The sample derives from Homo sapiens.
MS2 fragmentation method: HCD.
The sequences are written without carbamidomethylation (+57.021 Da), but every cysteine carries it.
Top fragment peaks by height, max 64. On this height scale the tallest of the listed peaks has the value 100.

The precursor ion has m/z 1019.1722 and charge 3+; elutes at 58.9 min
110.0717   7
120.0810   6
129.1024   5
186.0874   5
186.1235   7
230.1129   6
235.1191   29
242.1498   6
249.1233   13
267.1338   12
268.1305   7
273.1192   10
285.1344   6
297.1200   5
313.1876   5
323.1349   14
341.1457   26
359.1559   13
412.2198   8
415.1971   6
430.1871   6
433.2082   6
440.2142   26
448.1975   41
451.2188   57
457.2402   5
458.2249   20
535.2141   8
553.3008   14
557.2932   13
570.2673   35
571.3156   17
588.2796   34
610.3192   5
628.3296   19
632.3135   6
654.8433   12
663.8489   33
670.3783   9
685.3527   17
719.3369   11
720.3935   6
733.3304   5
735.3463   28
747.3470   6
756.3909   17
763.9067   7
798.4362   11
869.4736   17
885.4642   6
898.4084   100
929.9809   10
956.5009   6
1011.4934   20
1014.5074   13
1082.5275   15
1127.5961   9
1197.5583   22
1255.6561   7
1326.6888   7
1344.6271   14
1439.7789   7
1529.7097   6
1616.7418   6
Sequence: ETQVLGKEELQALSGQFDAIYFHPSTF
Posterior probability: 99%
Runners-up: none found
Modifications: none | Backbone bonds with an ion: 19 of 26 | From protein: Polyamine deacetylase HDAC10 (HDAC10, Q969S8) | Protein positions: 74-100 | Order not fixed by the main ion series: E1-Q3, L5-G6, K7-E8, G15-Q16, P24-S25, T26-F27
Peaks accounted for: imm. H (110.0717); imm. F (120.0810); GQ internal (186.0874); GK internal (186.1235); TQ internal (230.1129); HP internal (235.1191); LQ internal (242.1498); y2-H2O (249.1233); y2 (267.1338); SGQ internal (273.1192); FH internal (285.1344); LQA internal (313.1876); b3-H2O (341.1457); b3 (359.1559); y4-H2O (433.2082); b4-H2O (440.2142); YFH internal (448.1975); y4 (451.2188); b4 (458.2249); b5-H2O (553.3008); y5-H2O (570.2673); y5 (588.2796); b6-H2O (610.3192); b6 (628.3296); b12-H2O^2 (654.8433); b12^2 (663.8489); b13^2 (720.3935); y6 (735.3463); b14^2 (763.9067); b8 (885.4642); y7 (898.4084); b17^2 (929.9809); y8 (1011.4934); b9 (1014.5074); y9 (1082.5275); b10 (1127.5961); y10 (1197.5583); b11 (1255.6561); b12 (1326.6888); y11 (1344.6271); b13 (1439.7789); y13 (1529.7097); y14 (1616.7418)